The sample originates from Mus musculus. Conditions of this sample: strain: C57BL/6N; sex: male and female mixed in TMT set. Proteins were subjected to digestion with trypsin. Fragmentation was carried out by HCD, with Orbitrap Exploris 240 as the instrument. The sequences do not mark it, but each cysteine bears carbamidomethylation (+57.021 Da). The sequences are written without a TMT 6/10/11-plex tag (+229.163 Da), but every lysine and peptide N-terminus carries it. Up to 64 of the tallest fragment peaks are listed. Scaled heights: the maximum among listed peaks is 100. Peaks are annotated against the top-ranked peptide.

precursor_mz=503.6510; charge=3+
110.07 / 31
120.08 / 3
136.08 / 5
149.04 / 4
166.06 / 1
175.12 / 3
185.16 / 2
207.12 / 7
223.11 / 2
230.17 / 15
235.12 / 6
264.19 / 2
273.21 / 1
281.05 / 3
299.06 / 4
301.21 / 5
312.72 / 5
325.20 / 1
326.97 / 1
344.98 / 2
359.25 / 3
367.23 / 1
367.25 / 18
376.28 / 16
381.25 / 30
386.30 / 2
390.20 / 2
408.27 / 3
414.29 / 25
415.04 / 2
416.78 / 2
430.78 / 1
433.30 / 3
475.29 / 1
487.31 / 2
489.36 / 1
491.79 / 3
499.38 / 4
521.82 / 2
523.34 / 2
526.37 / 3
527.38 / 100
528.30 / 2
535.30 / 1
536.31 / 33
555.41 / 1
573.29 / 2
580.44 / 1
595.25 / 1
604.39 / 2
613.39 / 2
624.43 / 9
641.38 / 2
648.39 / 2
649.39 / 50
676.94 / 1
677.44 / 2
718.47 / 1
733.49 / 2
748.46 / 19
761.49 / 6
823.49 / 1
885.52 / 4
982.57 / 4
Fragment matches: 376.28 = y1 | 536.31 = y2 | 649.39 = y3 | 325.20 = y3 2+ | 748.46 = y4 | 885.52 = y5 | 982.57 = y6 | 491.79 = y6 2+ | 301.21 = b1 | 414.29 = b2 | 527.38 = b3 | 624.43 = b4 | 761.49 = b5 | 381.25 = b5 2+ | 430.78 = b6 2+ | 359.25 = y1-NH3 | 273.21 = a1 | 386.30 = a2 | 499.38 = a3 | 733.49 = a5 | 207.12 = internal-PH-CO | 235.12 = internal-PH | 110.07 = imm. H | 230.17 = whole tag
Peptide: ALLPHVLCK
Chance of being right: 99%
Formula: C64[13C]8H123N15[15N]2O15S | Calculated mass: 1507.9314 Da | Precursor error: -0.2 ppm | Cleavages seen: 8 of 8 | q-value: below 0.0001 | Protein: Heterogeneous nuclear ribonucleoprotein U-like protein 2 (Hnrnpul2, Q00PI9) | Protein's organism: Mus musculus | Neutral mass: 1507.931 Da | Residues the ladder does not order: none